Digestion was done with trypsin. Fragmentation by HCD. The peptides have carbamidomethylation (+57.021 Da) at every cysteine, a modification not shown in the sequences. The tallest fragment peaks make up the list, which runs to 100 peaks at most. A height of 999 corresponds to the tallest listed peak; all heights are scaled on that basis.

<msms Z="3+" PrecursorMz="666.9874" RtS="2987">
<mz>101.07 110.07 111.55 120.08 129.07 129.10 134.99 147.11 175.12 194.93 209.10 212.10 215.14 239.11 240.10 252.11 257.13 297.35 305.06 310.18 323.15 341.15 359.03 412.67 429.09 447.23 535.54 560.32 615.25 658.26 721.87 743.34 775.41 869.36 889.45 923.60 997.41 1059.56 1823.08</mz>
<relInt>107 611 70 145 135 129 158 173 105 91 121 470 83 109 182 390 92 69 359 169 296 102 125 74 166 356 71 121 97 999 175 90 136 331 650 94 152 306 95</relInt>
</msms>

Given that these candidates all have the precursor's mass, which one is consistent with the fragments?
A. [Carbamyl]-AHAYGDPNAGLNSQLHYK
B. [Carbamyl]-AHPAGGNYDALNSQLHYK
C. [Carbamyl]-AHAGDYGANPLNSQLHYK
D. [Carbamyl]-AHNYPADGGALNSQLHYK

Choice A, [Carbamyl]-AHAYGDPNAGLNSQLHYK.

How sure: secure, 99%
Fragment assignments:
mz,ion
101.07,Imm-Q
110.07,Imm-H
129.07,internal-AG
129.10,y1-H2O
147.11,y1
209.10,internal-HA
212.10,internal-PN
252.11,b2
310.18,y2
323.15,b3
447.23,y3
560.32,y4
658.26,b6
775.41,y6
869.36,b8
889.45,y7
997.41,b10
1059.56,y9